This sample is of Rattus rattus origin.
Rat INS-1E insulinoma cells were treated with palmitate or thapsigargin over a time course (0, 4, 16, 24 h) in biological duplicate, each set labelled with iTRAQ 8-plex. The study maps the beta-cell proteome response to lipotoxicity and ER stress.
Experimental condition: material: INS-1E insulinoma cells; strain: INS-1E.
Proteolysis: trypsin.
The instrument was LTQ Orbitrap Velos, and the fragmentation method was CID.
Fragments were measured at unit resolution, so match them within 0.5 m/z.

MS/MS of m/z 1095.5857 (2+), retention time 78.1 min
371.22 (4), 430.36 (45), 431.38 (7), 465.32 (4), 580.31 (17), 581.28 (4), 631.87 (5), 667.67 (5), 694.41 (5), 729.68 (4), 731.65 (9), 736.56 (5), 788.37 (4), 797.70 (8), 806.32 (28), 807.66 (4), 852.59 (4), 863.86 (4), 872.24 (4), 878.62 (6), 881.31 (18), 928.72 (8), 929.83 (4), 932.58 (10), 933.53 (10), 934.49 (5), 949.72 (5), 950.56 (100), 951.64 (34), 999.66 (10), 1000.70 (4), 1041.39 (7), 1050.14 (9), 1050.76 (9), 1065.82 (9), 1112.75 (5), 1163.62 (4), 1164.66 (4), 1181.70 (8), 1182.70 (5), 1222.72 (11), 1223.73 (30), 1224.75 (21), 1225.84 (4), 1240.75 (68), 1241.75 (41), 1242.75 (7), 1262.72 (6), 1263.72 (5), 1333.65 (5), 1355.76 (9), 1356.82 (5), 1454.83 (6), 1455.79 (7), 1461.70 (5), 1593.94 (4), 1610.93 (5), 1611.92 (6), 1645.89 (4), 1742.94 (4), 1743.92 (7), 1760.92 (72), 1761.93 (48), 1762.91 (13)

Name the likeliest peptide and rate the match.
(itraq8)-C(cam)DRVDQLAAQLADLAAR
Reliability: 0.99

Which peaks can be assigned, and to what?
* 430.36 = y4
* 431.38 = y4+i
* 465.32 = b1
* 580.31 = b2
* 581.28 = b2+i
* 631.87 = b8^2
* 729.68 = y7
* 731.65 = b10^2
* 736.56 = b3
* 806.32 = y15^2
* 881.31 = b13^2
* 928.72 = y9
* 929.83 = y9+i
* 932.58 = b5-H2O
* 933.53 = b5-NH3
* 934.49 = b5-NH3+i
* 950.56 = b5
* 951.64 = b5+i
* 999.66 = y10
* 1000.70 = y10+i
* 1112.75 = y11
* 1163.62 = a7
* 1222.72 = y12-H2O
* 1223.73 = y12-NH3
* 1224.75 = y12-NH3+i
* 1240.75 = y12
* 1241.75 = y12+i
* 1262.72 = b8
* 1263.72 = b8+i
* 1333.65 = b9
* 1355.76 = y13
* 1356.82 = y13+i
* 1454.83 = y14
* 1455.79 = y14+i
* 1461.70 = b10
* 1593.94 = y15-NH3
* 1610.93 = y15
* 1611.92 = y15+i
* 1645.89 = b12
* 1742.94 = b13-H2O
* 1743.92 = b13-NH3
* 1760.92 = b13
* 1761.93 = b13+i

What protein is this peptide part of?
Vinculin (Vcl, P85972, Rattus norvegicus), residues 545 to 561.

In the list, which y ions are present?
y4, y7, y9, y10, y11, y12, y13, y14 and y15.

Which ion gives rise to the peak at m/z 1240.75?
m/z 1240.75 represents y12, namely the last 12 residues (QLAAQLADLAAR), charge 1+.